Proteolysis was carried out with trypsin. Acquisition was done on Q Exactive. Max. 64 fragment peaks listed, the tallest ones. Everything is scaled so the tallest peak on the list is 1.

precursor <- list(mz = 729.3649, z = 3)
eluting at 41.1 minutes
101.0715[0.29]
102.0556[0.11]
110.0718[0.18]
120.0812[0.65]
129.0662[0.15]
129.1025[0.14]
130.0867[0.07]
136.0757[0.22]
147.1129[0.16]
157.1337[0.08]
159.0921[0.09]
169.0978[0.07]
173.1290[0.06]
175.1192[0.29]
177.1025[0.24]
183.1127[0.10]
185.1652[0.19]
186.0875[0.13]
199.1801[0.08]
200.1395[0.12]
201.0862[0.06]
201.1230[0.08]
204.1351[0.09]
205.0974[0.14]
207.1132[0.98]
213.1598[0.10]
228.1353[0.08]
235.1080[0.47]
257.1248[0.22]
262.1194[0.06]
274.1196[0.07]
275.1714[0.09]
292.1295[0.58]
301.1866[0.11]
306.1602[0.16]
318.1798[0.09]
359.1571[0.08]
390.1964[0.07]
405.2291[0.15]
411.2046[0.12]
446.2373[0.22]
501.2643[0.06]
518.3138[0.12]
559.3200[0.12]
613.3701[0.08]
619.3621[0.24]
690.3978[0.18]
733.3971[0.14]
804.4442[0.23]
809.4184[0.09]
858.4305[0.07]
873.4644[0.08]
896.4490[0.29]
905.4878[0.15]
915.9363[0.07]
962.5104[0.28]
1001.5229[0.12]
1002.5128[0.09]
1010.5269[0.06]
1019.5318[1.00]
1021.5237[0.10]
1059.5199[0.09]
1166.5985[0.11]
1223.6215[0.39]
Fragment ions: 101.0715 -> a2; 110.0718 -> immonium H; 120.0812 -> immonium F; 129.0662 -> b2; 129.1025 -> y1-18; 130.0867 -> y1-17; 136.0757 -> immonium Y; 147.1129 -> y1; 200.1395 -> y2-18; 201.1230 -> y2-17; 257.1248 -> b3; 275.1714 -> y3; 359.1571 -> internal VDSG; 390.1964 -> y4; 733.3971 -> y7; 809.4184 -> b9-18; 858.4305 -> y15^2; 896.4490 -> y8; 915.9363 -> y16^2; 1059.5199 -> y9
Top candidate: AGQVDSGVIYHYYPFVDGAK, 90%
Mods: none
Precursor mass error: +11.4 ppm
Intensity explained: 28%
Precursor neutral mass: 2185.073 Da
Termini: one end was not made by the enzyme
Order taken from the database: A1-G2, S6-H11, P14-V16, G18-A19